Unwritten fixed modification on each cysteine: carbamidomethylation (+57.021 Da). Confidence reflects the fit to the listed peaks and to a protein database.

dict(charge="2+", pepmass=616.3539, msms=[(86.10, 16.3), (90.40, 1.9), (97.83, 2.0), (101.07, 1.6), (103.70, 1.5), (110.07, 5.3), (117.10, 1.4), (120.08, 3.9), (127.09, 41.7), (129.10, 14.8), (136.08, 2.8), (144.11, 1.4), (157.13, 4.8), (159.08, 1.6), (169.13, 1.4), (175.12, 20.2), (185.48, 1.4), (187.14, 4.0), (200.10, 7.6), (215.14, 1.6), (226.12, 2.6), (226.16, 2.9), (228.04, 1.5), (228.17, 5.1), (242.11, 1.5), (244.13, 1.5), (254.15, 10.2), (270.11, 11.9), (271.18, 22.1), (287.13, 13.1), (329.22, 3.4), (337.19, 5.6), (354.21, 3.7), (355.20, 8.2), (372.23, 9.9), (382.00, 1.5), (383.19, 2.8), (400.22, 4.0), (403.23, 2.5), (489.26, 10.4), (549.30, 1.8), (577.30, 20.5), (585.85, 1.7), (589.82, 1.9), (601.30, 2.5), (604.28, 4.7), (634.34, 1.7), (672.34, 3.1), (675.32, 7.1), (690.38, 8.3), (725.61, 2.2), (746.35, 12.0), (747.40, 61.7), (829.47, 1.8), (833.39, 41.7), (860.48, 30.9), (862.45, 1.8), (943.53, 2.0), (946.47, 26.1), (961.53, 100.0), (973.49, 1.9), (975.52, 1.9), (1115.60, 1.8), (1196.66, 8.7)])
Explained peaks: 175.12 is y1 | 403.23 is y3 | 577.30 is y5 | 690.38 is y6 | 747.40 is y7 | 860.48 is y8 | 961.53 is y9 | 271.18 is b2 | 372.23 is b3 | 829.47 is b8 | 943.53 is y9-H2O | 1115.60 is y10-NH3 | 254.15 is b2-NH3 | 354.21 is b3-H2O | 355.20 is b3-NH3 | 187.14 is internal TL-CO | 215.14 is internal TL | 86.10 is imm. L/I
Rank 1: VK[+43.0058]TLGLSSIDR
Estimated confidence: very likely, 85%
Competing matches: -
Mods: carbamylation on K2 | Calculated monoisotopic mass: 1230.6932 Da | Precursor mass error: +0.0 ppm | Intensity explained: 53% | Bonds covered: 7 of 10 | Organism: Pseudomonas aeruginosa

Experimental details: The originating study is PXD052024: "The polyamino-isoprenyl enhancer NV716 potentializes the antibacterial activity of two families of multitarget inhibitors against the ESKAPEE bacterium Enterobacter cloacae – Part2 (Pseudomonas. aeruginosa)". The sample under study is from Pseudomonas aeruginosa BWHPSA046. Conditions of this sample: strain: PAO1; material: total cell lysate; extract: streptavidin enrichment of desthiobiotin-clicked proteins. The protease here was trypsin. Acquisition instrument: Q Exactive Plus. Note that fragments of known charge are reported as if singly charged.